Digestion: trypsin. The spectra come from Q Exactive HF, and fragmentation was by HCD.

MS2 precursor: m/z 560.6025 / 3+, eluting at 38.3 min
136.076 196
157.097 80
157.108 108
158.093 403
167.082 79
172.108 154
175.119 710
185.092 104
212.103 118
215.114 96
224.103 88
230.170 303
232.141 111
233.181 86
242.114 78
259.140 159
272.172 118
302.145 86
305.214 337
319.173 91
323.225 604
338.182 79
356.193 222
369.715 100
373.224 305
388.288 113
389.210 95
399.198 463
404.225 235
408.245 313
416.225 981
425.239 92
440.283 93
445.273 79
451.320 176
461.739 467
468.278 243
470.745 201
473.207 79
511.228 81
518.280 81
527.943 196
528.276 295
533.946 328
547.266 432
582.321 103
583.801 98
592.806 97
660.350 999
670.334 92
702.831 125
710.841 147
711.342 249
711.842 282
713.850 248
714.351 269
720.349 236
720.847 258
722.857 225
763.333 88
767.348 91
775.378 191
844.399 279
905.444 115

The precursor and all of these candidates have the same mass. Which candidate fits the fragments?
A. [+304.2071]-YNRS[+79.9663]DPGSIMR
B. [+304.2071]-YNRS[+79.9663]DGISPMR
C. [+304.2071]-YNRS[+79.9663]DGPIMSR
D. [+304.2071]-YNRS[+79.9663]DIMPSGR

Pick D, [+304.2071]-YNRS[+79.9663]DIMPSGR. The b and y ions that match come to 6 for A, 6 for B, 6 for C and 10 for D.

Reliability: 0.99
Ion assignments: immonium Y = 136.08; internal PS-CO = 157.10; y1-H2O = 157.11; y1-NH3 = 158.09; internal PS-H2O = 167.08; y1 = 175.12; internal PS = 185.09; y2-NH3 = 215.11; internal PSG-H2O = 224.10; y2 = 232.14; internal PSG = 242.11; y3-NH3 = 302.15; tag ion = 305.21; y3 = 319.17; b3++ = 369.72; y4-NH3 = 399.20; b4-H3PO4++ = 404.23; y4 = 416.23; a1 = 440.28; b5-H3PO4++ = 461.74; b1 = 468.28; b6-H3PO4++ = 518.28; precursor-H3PO4+++ = 527.94; precursor-H3PO4+++ isotope = 528.28; y5 = 547.27; b2 = 582.32; b7-H3PO4++ = 583.80; y6 = 660.35; y7 = 775.38; y8-H3PO4 = 844.40